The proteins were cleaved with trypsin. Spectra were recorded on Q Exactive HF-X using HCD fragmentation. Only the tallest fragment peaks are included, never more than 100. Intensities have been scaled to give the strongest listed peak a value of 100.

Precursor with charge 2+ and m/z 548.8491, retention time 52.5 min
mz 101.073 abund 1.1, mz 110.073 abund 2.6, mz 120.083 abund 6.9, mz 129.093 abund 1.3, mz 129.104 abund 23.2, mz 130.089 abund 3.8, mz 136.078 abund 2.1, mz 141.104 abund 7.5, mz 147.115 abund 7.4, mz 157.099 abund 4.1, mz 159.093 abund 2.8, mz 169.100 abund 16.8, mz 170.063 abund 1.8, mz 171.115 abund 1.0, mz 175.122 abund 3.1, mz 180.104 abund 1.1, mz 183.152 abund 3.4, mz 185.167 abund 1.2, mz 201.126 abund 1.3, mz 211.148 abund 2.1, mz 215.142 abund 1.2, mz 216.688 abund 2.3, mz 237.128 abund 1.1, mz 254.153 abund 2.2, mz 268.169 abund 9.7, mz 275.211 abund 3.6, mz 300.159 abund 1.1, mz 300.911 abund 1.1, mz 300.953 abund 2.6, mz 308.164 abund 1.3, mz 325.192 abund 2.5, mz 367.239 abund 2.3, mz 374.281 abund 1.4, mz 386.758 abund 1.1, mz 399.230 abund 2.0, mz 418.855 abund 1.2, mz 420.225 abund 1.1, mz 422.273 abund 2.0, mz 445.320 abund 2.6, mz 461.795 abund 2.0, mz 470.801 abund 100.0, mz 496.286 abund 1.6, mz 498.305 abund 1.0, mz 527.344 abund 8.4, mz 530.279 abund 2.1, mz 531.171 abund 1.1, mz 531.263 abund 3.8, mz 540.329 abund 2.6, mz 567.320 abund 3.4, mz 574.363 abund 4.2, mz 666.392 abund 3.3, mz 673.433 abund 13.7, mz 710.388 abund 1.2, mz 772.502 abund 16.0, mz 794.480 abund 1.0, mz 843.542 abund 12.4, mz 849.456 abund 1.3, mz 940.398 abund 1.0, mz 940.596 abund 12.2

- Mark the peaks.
  y1 +K 147.115, y2 +K 275.211, y3 +V 374.281, y4 +A 445.320, y5 +E 574.363, y6 +V 673.433, y7 +V 772.502, y7^2 386.758, y8 +A 843.542, y8^2 422.273, y9 +P 940.596, y9^2 470.801, b1 +(+43.01)-I 157.099, b2 +P 254.153, b3 +A 325.192, y1-NH3 130.089, y9-H2O^2 461.795, a1 129.104, precursor-NH3^2 540.329, int(PA-CO) 141.104, int(PA) 169.100, int(AV) 171.115, int(PAV) 268.169, int(VEA) 300.159, int(PAVV) 367.239, int(AVVE) 399.230, int(PAVVE) 496.286, int(PAVVEA) 567.320

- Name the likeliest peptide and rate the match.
  (+43.01)-IPAVVEAVKK, high, 85% or something unlisted, very low, 15%